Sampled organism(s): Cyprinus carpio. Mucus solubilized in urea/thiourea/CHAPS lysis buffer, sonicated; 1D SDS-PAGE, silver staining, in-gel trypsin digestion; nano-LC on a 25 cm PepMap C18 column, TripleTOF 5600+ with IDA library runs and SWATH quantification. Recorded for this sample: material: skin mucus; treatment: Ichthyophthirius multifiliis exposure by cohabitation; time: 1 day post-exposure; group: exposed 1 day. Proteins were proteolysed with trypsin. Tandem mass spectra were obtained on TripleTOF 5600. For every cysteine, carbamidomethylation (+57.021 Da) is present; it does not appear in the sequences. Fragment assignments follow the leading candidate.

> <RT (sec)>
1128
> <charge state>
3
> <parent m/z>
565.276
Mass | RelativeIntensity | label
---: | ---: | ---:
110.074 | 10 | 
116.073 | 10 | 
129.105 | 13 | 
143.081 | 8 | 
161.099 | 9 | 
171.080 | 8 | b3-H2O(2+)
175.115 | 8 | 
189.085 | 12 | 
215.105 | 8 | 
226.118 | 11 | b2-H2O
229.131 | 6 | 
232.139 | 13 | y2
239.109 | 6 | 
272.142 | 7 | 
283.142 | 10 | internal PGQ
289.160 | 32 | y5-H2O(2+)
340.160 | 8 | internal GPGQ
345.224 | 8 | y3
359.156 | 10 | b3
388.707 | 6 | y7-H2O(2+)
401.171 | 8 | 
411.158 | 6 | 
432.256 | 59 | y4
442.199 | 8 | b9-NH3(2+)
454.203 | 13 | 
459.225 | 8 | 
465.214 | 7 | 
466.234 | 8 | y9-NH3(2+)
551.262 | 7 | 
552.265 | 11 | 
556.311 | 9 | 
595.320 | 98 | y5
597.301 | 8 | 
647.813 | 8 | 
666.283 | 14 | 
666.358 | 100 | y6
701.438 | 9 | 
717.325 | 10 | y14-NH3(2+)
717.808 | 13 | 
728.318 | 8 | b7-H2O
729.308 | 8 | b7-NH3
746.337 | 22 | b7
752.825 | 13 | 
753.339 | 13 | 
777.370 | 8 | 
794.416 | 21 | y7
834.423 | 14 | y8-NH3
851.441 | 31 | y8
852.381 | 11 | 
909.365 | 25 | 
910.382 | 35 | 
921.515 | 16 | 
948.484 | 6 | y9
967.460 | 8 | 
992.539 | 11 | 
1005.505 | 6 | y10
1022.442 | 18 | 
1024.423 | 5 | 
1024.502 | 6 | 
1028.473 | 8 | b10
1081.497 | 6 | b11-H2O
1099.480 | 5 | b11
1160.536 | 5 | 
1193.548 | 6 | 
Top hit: DKDQTTGPGQAYSIGR, 99%
PTMs: none | Monoisotopic mass: 1692.8067 Da | Backbone bonds with an ion: 10 of 15 | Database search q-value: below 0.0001 | Observed mass: 1692.806 Da | Order taken from the database: D1-D3, Q4-T6, G15-R16